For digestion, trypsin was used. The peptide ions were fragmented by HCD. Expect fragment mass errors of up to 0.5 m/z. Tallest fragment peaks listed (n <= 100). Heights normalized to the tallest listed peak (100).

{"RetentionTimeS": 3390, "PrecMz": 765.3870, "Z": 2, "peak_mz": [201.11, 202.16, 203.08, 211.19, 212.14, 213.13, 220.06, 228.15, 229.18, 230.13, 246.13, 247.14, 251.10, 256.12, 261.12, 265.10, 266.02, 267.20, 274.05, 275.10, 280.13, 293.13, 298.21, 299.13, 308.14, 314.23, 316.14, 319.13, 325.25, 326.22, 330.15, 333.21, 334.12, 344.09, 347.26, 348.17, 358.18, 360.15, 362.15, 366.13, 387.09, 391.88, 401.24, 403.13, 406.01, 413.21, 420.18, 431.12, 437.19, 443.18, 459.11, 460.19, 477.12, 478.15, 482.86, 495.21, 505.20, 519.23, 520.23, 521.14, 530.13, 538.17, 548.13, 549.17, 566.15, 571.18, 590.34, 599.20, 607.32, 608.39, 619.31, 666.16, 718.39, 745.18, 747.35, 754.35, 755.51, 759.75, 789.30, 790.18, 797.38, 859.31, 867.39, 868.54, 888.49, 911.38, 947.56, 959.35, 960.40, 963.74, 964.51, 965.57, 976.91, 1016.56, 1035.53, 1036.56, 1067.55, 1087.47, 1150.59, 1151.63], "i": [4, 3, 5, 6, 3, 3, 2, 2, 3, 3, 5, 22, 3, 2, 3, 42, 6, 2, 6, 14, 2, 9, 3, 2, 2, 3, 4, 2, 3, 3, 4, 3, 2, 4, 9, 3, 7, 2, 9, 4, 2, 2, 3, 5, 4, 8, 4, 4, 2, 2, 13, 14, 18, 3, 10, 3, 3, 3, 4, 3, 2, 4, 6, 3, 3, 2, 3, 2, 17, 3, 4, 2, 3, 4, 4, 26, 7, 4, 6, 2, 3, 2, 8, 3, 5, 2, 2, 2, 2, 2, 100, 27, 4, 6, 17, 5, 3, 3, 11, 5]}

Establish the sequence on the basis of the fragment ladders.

Precursor record: m/z 765.3870 | charge 2+ | neutral mass 1528.759 Da.

From the C-terminus, the y series, with water plus one proton (19.018) as its origin:
y2 246.13: +227.11 = a gap consistent with A + R, or K/Q + V, or L/I + N
y3 347.26: +101.13 = T
y4 460.19: +112.93 = L/I
y5 607.32: +147.13 = F
y6 754.35: +147.03 = F
y7 867.39: +113.04 = L/I
y8 964.51: +97.12 = P
y9 1035.53: +71.02 = A
y10 1150.59: +115.06 = D
Last y -> MH+ (whole peptide): 379.18 = unidentified residues

b ladder, read from the N-terminal end, beginning with a proton (1.007):
b2 293.13: +292.12 = a gap consistent with E + Y
b4 495.21: +202.08 = a gap consistent with A + M, or D + S, or T + T
b5 566.15: +70.94 = A

b 293.13 plus y 1150.59 differs from the neutral mass plus two protons by 87.05 = S

Reading, N- to C-terminus: <292.12>SDAPLFFLT<227.11> (unresolved stretches are given as masses). L = Leu or Ile.

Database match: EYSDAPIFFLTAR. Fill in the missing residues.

- EY: calculated 292.106, observed 292.12
- AR: calculated 227.138, observed 227.11
The whole peptide comes to 1528.756 Da, against 1528.759 measured.

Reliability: near certain
Identified fragments:
964.51 → y8
265.10 → a2
965.57 → y8 isotope
754.35 → y6
477.12 → b4-H2O
1035.53 → y9
607.32 → y5
275.10 → b2-H2O
460.19 → y4
1150.59 → y10
482.86 → y8^2+
347.26 → y3
362.15 → b3-H2O
293.13 → b2
867.39 → y7
755.51 → y6 isotope
548.13 → b5-H2O
246.13 → y2
1036.56 → y9 isotope
1151.63 → y10 isotope
330.15 → y3-NH3
538.17 → a5
495.21 → b4
868.54 → y7 isotope
566.15 → b5
478.15 → b4-H2O isotope
608.39 → y5 isotope
228.15 → y2-H2O
443.18 → y4-NH3